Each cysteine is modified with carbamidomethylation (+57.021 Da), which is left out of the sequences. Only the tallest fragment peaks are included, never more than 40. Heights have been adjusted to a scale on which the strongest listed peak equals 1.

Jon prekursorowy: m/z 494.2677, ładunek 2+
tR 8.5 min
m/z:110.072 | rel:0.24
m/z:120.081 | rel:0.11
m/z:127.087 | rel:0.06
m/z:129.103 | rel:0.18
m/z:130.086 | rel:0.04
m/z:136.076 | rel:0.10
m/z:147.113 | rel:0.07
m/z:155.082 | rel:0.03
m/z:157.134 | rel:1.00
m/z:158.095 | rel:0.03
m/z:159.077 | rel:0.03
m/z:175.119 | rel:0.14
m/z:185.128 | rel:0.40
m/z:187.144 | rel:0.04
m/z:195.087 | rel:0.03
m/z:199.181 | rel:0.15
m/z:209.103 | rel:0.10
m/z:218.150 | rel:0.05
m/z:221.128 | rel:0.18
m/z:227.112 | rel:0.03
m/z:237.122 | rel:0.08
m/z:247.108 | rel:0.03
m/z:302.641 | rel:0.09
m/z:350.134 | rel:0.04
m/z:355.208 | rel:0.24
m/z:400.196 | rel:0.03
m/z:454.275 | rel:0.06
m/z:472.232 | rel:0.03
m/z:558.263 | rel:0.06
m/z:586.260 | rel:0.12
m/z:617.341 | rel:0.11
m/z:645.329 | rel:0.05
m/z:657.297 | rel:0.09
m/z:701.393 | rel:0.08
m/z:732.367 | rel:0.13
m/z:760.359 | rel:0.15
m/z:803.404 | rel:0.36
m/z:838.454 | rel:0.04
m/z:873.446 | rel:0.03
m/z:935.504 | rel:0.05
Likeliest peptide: ALADYVHAK (0.99)
Mods: none | Monoisotopic mass: 986.5185 Da | Explained intensity: 64% | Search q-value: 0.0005 | Neutral mass: 986.521 Da
Annotation:
110.072: immonium H
129.103: y1-H2O
130.086: y1-NH3
136.076: immonium Y
147.113: y1
157.134: a2
185.128: b2
209.103: internal HA
218.150: y2
350.134: internal ADY
355.208: y3
400.196: internal YVH
454.275: y4
617.341: y5
732.367: y6
803.404: y7

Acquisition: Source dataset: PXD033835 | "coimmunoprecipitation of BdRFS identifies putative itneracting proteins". The biological material was derived from Brachypodium distachyon. Proteins were proteolysed with trypsin. Data were collected with HCD fragmentation on Q Exactive HF.